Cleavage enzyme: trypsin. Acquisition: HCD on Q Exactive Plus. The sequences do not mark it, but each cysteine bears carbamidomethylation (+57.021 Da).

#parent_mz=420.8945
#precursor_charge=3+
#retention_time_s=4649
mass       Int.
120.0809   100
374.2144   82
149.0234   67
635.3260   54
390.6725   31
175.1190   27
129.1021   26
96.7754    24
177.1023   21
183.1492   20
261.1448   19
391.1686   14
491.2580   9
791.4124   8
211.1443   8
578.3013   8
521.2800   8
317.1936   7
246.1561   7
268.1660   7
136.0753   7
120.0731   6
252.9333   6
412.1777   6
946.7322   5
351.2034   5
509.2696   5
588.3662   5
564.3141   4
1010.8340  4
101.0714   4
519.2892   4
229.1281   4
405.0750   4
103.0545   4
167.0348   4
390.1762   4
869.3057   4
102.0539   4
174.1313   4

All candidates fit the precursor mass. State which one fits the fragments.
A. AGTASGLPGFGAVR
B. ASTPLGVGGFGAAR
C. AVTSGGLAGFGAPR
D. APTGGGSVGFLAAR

B fits best.

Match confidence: 0.99
Annotated peaks:
  175.1190 y1 +R
  246.1561 y2 +A
  317.1936 y3 +A
  374.2144 y4 +G
  521.2800 y5 +F
  261.1448 y5^2
  578.3013 y6 +G
  635.3260 y7 +G
  791.4124 y9 +GV
  229.1281 y2-NH3
  509.2696 b6-H2O
  183.1492 internal PL-CO
  211.1443 internal PL
  268.1660 internal PLG
  120.0809 imm(F)